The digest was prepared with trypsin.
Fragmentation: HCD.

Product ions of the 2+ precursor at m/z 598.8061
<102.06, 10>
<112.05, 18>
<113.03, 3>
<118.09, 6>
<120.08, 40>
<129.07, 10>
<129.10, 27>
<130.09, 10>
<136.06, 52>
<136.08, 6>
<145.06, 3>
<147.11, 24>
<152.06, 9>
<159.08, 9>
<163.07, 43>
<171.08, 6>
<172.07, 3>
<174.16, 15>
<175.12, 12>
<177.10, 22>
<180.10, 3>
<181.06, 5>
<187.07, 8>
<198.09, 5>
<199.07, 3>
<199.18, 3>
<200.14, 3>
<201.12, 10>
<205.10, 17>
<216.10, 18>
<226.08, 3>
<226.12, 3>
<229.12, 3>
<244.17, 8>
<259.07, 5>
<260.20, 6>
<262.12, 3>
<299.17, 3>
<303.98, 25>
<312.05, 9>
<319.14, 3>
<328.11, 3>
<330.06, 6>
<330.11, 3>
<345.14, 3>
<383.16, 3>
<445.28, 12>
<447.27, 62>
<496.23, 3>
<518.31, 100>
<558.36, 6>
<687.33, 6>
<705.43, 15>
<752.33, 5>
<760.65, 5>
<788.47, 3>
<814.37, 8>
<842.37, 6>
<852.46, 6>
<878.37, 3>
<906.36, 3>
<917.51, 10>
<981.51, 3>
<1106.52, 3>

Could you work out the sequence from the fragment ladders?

The precursor has m/z 598.8061 and charge 2+, which gives a neutral mass of 1195.598 Da.

The y ions, taken from the C-terminus, build up from water plus a proton (19.018):
y1 147.11: +128.09 = K
y2 260.20: +113.09 = L/I
y4 445.28: +185.08 = possibly A + N, or G + Q
y5 558.36: +113.08 = L/I
y6 705.43: +147.07 = F
y7 852.46: +147.03 = M(+15.99)
y8 981.51: +129.05 = E
Subtract the last y ion from the whole peptide (MH+): 215.09 = possibly N + T, or Q + S

b series, read from the N-terminus, beginning at a proton (1.007):
b2 216.10: +215.09 = possibly N + T, or Q + S
b3 345.14: +129.04 = E
b ion 752.33: +407.19 = a gap of unknown composition

What the steps support is <215.09>EM(+15.99)FL<185.08>LK; they leave the rest open. Leu and Ile weigh the same, so both are written L.

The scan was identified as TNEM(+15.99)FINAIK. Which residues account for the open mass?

215.09 = TN (calculated 215.091)
185.08 = NA (calculated 185.080)
Total: 1195.591 Da calculated, 1195.598 Da from the precursor.

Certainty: 99%
Fragment annotation:
147.11 y1 +K
260.20 y2 +I
445.28 y4 +NA
558.36 y5 +I
705.43 y6 +F
852.46 y7 +M(+15.99)
981.51 y8 +E
216.10 b2 +TN
345.14 b3 +E
752.33 b6 +M(+15.99)FI
129.10 y1-H2O
130.09 y1-NH3
788.47 y7-CH4SO
917.51 y8-CH4SO
198.09 b2-H2O
199.07 b2-NH3
328.11 b3-NH3
299.17 int INA
102.06 imm E
120.08 imm F